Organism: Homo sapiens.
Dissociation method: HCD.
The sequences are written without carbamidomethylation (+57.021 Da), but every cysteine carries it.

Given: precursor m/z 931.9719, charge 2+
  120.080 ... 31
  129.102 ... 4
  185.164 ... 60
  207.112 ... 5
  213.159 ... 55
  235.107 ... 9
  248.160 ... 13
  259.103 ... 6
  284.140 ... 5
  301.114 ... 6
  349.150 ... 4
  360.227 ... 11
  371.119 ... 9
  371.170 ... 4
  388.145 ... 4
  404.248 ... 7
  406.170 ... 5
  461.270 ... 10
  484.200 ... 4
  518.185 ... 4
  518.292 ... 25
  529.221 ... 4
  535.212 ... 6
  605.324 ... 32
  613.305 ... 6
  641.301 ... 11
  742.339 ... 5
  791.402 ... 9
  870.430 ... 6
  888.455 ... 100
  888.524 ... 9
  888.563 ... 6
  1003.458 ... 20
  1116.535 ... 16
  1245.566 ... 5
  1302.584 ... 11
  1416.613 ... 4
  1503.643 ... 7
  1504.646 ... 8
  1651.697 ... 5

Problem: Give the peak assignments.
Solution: 248.160 y2 | 404.248 y4 | 461.270 y5 | 518.292 y6 | 605.324 y7 | 791.402 y8 | 888.455 y9 | 213.159 b2 | 360.227 b3 | 129.102 y1-H2O | 185.164 a2 | 207.112 int FS-CO | 235.107 int FS | 259.103 int SNG | 284.140 int PW | 301.114 int NGE | 349.150 int FSN | 371.170 int PWS | 388.145 int SNGE | 406.170 int FSNG | 120.080 immonium F

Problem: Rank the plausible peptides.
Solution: IVFSNGELDPWSGGGVTK
Confidence: firm

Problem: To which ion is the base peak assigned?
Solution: At m/z 888.455 the ion is y9, which denotes the last 9 residues (PWSGGGVTK), charge 1+.